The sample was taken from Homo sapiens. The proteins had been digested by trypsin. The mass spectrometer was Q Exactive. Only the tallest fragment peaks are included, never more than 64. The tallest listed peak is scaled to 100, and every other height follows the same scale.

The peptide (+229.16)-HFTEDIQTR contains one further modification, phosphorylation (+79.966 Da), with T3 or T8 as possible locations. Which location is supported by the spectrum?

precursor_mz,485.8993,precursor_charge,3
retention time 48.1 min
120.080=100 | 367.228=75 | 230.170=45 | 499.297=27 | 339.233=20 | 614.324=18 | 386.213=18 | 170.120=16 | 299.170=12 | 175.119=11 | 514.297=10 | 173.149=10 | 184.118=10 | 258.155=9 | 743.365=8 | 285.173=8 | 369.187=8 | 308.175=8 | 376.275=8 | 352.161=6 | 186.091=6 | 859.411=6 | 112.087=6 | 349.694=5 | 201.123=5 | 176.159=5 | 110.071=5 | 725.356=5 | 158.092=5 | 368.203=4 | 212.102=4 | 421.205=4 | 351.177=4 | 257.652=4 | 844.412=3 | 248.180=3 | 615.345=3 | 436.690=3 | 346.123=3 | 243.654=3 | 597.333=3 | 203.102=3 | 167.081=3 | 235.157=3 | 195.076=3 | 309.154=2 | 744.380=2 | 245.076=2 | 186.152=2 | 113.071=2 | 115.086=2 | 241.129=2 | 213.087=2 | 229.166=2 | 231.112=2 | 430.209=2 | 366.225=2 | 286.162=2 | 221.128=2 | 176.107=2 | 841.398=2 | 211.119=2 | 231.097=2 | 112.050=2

Modification site T8, peptide (+229.16)-HFTEDIQT(+79.97)R. There is a fit between b3^2+ at 308.175, b3 at 615.345 and b5 at 859.411 and T8, and none between b3^2+ at 308.175, b3 at 615.345 and b5 at 859.411 and T3.

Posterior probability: 99%
Ion assignments:
immonium H	110.071
immonium R-17	112.087
immonium F	120.080
y1-17	158.092
y1	175.119
b1^2+	184.118
internal TE-28	203.102
internal TE-18	213.087
whole tag	230.170
internal TE	231.097
internal ED	245.076
b2^2+	257.652
y2-98	258.155
b3-18^2+	299.170
b3^2+	308.175
a1	339.233
internal TED	346.123
b1	367.228
y3-98	386.213
b5-18^2+	421.205
b5^2+	430.209
y4-98	499.297
b2	514.297
b3-18	597.333
y5-98	614.324
b3	615.345
y6-98	743.365
b4	744.380
b5-18	841.398
y7-98	844.412
b5	859.411